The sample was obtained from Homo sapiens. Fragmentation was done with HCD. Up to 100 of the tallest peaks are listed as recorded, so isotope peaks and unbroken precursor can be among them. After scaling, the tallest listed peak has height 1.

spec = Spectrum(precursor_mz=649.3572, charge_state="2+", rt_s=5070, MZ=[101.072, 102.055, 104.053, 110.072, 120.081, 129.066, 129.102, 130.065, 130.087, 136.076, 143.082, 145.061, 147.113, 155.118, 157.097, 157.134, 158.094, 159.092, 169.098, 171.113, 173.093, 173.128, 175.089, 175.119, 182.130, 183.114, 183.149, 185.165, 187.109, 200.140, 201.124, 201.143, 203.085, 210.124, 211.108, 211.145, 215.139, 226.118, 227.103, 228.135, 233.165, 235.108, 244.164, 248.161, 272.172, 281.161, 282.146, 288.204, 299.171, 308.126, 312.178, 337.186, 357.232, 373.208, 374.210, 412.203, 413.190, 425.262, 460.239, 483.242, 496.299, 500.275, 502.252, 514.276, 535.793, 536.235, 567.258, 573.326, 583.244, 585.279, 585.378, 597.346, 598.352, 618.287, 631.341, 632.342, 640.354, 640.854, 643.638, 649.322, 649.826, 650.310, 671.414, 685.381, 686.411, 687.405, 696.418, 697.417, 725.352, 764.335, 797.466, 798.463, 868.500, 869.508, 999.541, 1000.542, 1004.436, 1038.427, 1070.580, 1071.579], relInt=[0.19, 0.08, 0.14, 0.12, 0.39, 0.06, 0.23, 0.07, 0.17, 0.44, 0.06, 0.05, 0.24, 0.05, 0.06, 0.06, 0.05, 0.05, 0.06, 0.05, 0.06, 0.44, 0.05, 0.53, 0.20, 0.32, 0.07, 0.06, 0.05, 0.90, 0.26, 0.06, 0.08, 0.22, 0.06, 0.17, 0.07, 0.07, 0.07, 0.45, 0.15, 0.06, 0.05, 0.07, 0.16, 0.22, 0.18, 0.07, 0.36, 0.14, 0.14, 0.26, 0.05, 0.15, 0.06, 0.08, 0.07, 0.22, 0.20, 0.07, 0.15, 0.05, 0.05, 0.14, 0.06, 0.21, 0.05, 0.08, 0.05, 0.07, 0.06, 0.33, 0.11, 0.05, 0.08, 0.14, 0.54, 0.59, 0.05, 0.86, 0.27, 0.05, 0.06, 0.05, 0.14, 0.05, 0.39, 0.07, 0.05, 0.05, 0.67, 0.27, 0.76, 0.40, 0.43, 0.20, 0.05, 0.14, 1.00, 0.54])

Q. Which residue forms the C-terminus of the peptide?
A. R = arginine.

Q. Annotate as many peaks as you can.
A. 101.07 a1+; 104.05 Imm-M; 110.07 Imm-H; 158.09 y1-NH3+; 171.11 VA internal; 173.09 AT internal; 173.13 TV-CO internal; 175.09 AM-CO internal; 175.12 y1+; 183.11 TV-H2O internal; 200.14 a2+; 201.12 TV internal; 201.14 a2+ 13C; 203.09 AM internal; 210.12 b2-H2O+; 211.11 b2-NH3+; 228.14 b2+; 281.16 b3-H2O+; 282.15 b3-NH3+; 299.17 b3+; 312.18 y2+; 373.21 ATVT internal; 374.21 ATVT internal 13C; 412.20 b4-H2O+; 413.19 b4-NH3+; 425.26 y3+; 483.24 b5-H2O+; 496.30 y4+; 500.28 y9++; 535.79 y10++; 597.35 y5+; 598.35 y5+ 13C; 640.35 p-H2O++; 640.85 p-H2O++ 13C; 696.42 y6+; 697.42 y6+ 13C; 797.47 y7+; 798.46 y7+ 13C; 868.50 y8+; 869.51 y8+ 13C; 999.54 y9+; 1000.54 y9+ 13C; 1070.58 y10+; 1071.58 y10+ 13C

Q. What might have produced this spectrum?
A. QVAMATVTALHR
Conf.: 99%

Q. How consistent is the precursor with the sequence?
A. Computed m/z 649.3559, giving +2.0 ppm error.

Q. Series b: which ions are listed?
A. b2 and b3.

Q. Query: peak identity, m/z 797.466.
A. At m/z 797.466: y7+, corresponding to the last 7 residues (TVTALHR), charge 1+.

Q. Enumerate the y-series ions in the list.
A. y1, y2, y3, y4, y5, y6, y7, y8, y9 and y10.